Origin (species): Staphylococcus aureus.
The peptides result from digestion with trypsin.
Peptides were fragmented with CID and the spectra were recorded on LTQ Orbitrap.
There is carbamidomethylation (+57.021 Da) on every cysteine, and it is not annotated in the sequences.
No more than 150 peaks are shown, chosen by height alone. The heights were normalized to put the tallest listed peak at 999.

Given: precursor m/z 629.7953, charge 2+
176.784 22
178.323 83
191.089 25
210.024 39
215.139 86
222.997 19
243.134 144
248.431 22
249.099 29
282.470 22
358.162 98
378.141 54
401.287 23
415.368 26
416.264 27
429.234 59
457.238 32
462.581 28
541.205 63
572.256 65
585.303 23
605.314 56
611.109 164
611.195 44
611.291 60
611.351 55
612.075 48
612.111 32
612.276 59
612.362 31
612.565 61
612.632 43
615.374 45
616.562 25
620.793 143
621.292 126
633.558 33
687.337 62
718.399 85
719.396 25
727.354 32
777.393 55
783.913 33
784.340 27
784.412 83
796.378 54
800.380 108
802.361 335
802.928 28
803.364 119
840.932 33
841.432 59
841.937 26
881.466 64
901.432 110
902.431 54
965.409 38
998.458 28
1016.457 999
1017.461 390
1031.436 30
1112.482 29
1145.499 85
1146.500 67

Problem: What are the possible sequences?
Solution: {"IEDVDTEYFK": "99%"}

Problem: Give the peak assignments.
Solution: 215.139 a2 | 243.134 b2 | 358.162 b3 | 572.256 b5 | 620.793 precursor-H2O++ | 621.292 precursor-H2O++ iso1 | 687.337 y5 | 784.340 b7-H2O | 901.432 y7 | 902.431 y7 iso1 | 965.409 b8 | 1016.457 y8 | 1017.461 y8 iso1 | 1112.482 b9 | 1145.499 y9 | 1146.500 y9 iso1

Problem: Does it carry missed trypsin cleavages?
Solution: Zero missed sites.

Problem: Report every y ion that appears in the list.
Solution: y5, y7, y8 and y9.

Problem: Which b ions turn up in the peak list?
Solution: b2, b3, b5, b8 and b9.

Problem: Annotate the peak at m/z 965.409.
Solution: The peak at m/z 965.409 comes from b8, that is, the first 8 residues (IEDVDTEY), charge 1+.